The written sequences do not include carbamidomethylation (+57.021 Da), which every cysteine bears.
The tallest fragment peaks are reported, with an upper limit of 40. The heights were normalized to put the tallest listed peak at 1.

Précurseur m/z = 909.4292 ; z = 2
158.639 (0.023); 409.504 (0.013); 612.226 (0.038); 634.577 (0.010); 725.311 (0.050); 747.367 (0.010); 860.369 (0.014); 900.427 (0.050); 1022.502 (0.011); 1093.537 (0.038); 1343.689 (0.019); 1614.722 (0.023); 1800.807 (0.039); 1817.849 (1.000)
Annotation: 1022.502 (y10) | 1093.537 (y11 +A) | 1343.689 (y13 +HI) | 612.226 (b5) | 725.311 (b6 +I) | 1614.722 (b15) | 900.427 (p-H2O^2) | 1817.849 (p)
Likeliest peptide: (+42.01)-SETDHIASTSSDKNVGK - probable, 90%
Molecular formula: C73H120N22O32 | Calculated monoisotopic mass: 1816.8439 Da | Error: -0.0 ppm | Matched intensity: 92% | Bonds covered: 5 of 16 | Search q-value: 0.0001 | Source protein: Coiled-coil domain-containing protein 186 (CCDC186, Q7Z3E2) | Organism: Homo sapiens | Order not fixed by the main ion series: S1-D4, S8-V15, G16-K17

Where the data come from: The analysed material came from Homo sapiens. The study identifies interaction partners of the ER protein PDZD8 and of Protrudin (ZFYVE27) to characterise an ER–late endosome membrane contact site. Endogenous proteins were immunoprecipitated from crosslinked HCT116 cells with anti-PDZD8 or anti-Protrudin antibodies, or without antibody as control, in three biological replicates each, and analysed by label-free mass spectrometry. Sample conditions: strain: HCT116; material: cells; treatment: DSP crosslinking; extract: immunoprecipitation, on-bead tryptic digest. enzyme=trypsin. What were the spectra measured on? Q Exactive Plus. Peaks come from MaxQuant's processed lists, in which most multiply charged fragments are given as 1+.